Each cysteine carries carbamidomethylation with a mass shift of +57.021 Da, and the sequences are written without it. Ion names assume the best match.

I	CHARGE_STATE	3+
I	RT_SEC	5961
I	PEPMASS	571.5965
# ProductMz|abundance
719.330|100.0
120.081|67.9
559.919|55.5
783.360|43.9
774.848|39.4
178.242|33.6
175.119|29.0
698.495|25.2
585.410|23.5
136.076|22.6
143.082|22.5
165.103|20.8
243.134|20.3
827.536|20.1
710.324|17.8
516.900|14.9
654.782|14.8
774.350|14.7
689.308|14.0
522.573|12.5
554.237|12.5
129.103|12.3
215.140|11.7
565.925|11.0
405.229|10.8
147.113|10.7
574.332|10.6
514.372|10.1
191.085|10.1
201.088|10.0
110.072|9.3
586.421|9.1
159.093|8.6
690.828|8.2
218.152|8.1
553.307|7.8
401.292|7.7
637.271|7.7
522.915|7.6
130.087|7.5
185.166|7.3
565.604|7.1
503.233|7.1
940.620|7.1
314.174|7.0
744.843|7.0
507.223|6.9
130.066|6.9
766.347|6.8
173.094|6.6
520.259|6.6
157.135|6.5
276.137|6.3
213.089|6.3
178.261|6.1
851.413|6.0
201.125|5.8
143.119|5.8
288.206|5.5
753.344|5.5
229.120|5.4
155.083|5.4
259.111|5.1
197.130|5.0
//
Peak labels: nothing assigned
Match: not identified
Neutral mass: 1711.768 Da

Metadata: Species: Moorella thermoacetica ATCC 39073. The sample: strain: ATCC 39073. The protease used was trypsin. The fragmentation method was HCD, and the measurements were made on Orbitrap Fusion Lumos.